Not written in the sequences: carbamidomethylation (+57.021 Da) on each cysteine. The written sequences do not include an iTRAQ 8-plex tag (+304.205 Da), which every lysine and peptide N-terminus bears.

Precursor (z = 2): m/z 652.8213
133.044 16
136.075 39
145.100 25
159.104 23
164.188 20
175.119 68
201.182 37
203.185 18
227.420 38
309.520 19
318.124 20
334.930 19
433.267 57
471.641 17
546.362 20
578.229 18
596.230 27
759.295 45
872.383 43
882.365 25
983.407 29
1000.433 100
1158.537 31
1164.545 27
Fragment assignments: 133.044 Imm-C(cam); 136.075 Imm-Y; 175.119 y(1); 318.124 y(2)-NH3; 433.267 b(1); 546.362 b(2); 578.229 y(4)-H2O; 596.230 y(4); 759.295 y(5); 872.383 y(6)
Top candidate: QIYTCCR (fairly high)
Modified residues: only the fixed ones
Molecular formula: C47[13C]7H89N16[15N]O16S2
Calculated mass: 1303.6320 Da
Mass error: -3.0 ppm
Explained intensity: 45%
Bonds covered: 4 of 6
Precursor neutral mass: 1303.628 Da
Order taken from the database: T4-C6

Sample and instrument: The origin of the sample is Capra hircus. Ovarian proteins extracted, trypsin digested, iTRAQ labelled and pooled; Easy-nLC 1200 C18 nano-LC (60 min gradient) coupled to Orbitrap Exploris 480, nano-ESI positive, data-dependent acquisition with HCD. Experimental condition: strain: Anhui white goat; material: ovary; itraq mix: prepubertal and pubertal ovaries. The proteins were cleaved with trypsin.